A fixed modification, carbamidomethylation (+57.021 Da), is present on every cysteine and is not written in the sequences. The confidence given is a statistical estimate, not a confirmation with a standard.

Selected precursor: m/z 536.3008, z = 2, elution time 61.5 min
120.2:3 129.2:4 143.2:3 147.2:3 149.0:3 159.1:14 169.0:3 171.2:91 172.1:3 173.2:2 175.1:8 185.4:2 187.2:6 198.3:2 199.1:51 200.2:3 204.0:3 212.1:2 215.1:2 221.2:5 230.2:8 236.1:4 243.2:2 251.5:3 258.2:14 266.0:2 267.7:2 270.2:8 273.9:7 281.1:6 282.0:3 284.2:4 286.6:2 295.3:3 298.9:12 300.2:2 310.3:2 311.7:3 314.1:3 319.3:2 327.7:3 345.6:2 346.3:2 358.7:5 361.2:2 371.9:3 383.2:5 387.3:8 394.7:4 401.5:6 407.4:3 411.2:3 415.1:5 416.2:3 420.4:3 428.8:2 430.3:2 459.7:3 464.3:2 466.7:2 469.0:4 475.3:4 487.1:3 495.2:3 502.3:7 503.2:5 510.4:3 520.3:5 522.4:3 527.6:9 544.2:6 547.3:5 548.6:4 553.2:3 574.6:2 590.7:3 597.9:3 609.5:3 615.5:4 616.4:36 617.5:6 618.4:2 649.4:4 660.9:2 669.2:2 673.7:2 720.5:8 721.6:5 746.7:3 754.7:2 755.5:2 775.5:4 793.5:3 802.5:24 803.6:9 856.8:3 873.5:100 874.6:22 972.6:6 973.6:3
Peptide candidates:
#1 VVAWNDLVR	near certain, 99%
Modifications: none
Formula: C49H78N14O13
Calculated mass: 1070.5873 Da
Mass error: -0.2 ppm
Backbone bonds with an ion: 7 of 8
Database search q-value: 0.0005
Protein: Glutamate--tRNA ligase 2 (gltX2, A9W982)
Position in protein: 154-162
Neutral mass: 1070.587 Da
Residues the ladder does not order: L7-V8
Interpreted peaks:
y1	175.1
y3	387.3
y4	502.3
y5	616.4
y6	802.5
y7	873.5
y8	972.6
b2	199.1
b3	270.2
a2	171.2
precursor-H2O²⁺	527.6
W immonium	159.1
y5 isotope	617.5
y6 isotope	803.6
y7 isotope	874.6
y8 isotope	973.6

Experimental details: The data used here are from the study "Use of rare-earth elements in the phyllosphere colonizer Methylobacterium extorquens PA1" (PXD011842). organism=Methylorubrum extorquens PA1. Proteolysis: trypsin. MS instrument: Orbitrap Fusion | fragmentation: HCD. Fragment masses are of low resolution, good to about 0.5 m/z.